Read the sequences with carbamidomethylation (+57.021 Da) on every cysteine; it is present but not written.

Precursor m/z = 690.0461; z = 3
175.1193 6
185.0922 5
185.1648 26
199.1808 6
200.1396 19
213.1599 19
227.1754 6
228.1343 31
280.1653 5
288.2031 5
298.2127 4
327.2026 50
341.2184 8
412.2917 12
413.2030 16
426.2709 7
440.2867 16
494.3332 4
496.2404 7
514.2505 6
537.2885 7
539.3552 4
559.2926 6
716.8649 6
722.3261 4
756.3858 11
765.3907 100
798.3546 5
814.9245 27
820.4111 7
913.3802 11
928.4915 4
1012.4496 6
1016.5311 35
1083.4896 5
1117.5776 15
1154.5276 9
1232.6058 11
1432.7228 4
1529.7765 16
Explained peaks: 820.4111: y7; 1016.5311: y9 +PV; 1117.5776: y10 +T; 559.2926: y10^2+; 1232.6058: y11 +D; 1432.7228: y13 +SL; 716.8649: y13^2+; 1529.7765: y14 +P; 765.3907: y14^2+; 814.9245: y15^2+ +V; 928.4915: y17^2+ +NI; 213.1599: b2 +VL; 327.2026: b3 +N; 440.2867: b4 +I; 539.3552: b5 +V; 756.3858: y14-H2O^2+; 185.1648: a2; 412.2917: a4; 185.0922: internal PS; 200.1396: internal LN-CO; 228.1343: internal LN; 341.2184: internal LNI; 413.2030: internal PSLD; 514.2505: internal PSLDT
Potential peptides:
1) VLNIVPSLDTPVCQASARK 99%
Mods: only the fixed ones; Precursor mass error: +0.9 ppm; Organism: Cupriavidus necator; Measured neutral mass: 2067.116 Da; Residues whose order the peaks leave open: V1-L2, S7-L8, P11-V12, C13-K19

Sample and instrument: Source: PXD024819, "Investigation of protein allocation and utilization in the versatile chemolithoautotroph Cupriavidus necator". The sample is from Cupriavidus necator H16. Sample conditions: strain: H16 (DSM 428); genome: GCA_000009285.2; material: whole cells; setting: chemostat steady state; medium: minimal medium, ammonium limitation (fructose carbon source); dilution rate: 0.20 per hour. Proteolytic enzyme: trypsin. For these measurements the instrument was Q Exactive HF and fragmentation was done by HCD.